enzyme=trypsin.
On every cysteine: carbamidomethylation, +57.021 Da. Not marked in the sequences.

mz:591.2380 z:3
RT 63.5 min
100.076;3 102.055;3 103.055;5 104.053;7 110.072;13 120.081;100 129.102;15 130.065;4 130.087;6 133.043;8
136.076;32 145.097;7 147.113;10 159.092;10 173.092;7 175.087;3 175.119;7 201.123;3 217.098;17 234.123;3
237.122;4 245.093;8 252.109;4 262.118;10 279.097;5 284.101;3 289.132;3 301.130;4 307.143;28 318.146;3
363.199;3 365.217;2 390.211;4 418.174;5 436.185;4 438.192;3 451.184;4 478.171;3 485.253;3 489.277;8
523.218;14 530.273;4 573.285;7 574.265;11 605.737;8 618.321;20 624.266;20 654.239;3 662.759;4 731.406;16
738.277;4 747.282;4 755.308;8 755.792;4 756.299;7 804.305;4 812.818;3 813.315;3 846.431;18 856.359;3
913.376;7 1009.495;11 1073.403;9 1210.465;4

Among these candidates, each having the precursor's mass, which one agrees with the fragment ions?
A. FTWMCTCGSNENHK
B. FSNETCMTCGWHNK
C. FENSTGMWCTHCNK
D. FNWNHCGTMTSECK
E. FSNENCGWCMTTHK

Option D: FNWNHCGTMTSECK.

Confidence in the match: 0.99
Peaks accounted for:
102.055: immonium E
104.053: immonium M
110.072: immonium H
120.081: immonium F
129.102: y1-H2O
130.087: y1-NH3
133.043: immonium C(cam)
147.113: y1
159.092: immonium W
234.123: a2
245.093: b2-NH3
252.109: internal-NH
262.118: b2
289.132: y2-H2O
301.130: internal-NW
307.143: y2
418.174: y3-H2O
436.185: y3
523.218: y4
605.737: y10(2+)
624.266: y5
654.239: y11-NH3(2+)
662.759: y11(2+)
738.277: y6-NH3
747.282: y12-NH3(2+)
755.308: y6
755.792: y12(2+)
756.299: y12(2+) isotope
812.818: y13(2+)
813.315: y13(2+) isotope
856.359: y7
913.376: y8
1073.403: y9
1210.465: y10